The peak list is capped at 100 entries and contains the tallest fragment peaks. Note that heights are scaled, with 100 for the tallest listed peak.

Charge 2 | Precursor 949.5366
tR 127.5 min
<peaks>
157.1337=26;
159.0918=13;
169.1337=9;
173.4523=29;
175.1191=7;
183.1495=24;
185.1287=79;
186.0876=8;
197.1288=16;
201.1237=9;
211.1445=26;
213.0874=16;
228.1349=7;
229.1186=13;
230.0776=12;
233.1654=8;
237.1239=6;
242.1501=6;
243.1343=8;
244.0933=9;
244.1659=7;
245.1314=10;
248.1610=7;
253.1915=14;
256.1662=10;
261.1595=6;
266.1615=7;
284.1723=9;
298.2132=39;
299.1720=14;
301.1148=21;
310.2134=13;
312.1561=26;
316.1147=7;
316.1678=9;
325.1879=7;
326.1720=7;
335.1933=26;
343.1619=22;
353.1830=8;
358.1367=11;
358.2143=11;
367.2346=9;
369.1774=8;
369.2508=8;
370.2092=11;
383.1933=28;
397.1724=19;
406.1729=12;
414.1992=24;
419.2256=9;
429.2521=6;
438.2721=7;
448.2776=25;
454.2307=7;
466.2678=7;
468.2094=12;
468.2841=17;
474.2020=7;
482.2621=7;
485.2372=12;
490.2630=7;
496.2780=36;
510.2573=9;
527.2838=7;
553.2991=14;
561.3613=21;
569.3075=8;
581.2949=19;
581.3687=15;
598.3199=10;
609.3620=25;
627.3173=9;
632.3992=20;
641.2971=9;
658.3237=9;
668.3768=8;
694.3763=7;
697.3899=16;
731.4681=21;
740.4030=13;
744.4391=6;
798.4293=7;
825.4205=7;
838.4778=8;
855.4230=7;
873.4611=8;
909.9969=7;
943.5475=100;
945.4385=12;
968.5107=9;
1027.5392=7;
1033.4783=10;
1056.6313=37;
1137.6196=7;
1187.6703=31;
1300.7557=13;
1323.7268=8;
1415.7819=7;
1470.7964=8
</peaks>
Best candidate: IALANDLMLPDVALLSTK 99%
Modifications: none | Elemental formula: C85H148N20O26S | Mass error: -0.4 ppm | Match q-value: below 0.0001 | Order not shown by the fragments: I1-A2, P10-D11, T17-K18
Labelled peaks: a2 at 157.1337; b2 at 185.1287; y2 at 248.1610; internal ALA at 256.1662; b3 at 298.2132; internal LAN at 299.1720; internal AND at 301.1148; internal PDV at 312.1561; internal LPD at 326.1720; y3 at 335.1933; internal NDL at 343.1619; internal LML at 358.2143; b4 at 369.2508; internal ALAN at 370.2092; internal PDVA at 383.1933; internal LAND at 414.1992; y4 at 448.2776; b5-NH3 at 466.2678; internal NDLM at 474.2020; internal PDVAL at 496.2780; y5 at 561.3613; b6-NH3 at 581.2949; b6 at 598.3199; internal PDVALL at 609.3620; y6 at 632.3992; b7-NH3 at 694.3763; y7 at 731.4681; b8-NH3 at 825.4205; y9 at 943.5475; y10 at 1056.6313; y11 at 1187.6703; y12 at 1300.7557; y13 at 1415.7819

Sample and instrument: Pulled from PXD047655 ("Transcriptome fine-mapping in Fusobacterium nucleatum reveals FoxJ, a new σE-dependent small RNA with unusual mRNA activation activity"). organism=Fusobacterium nucleatum subsp. nucleatum ATCC 23726. Recorded for this sample: strain: ATCC 23726; material: cells; genome: NZ_CP028109.1. Digestion: trypsin. These are HCD spectra acquired on Orbitrap Fusion.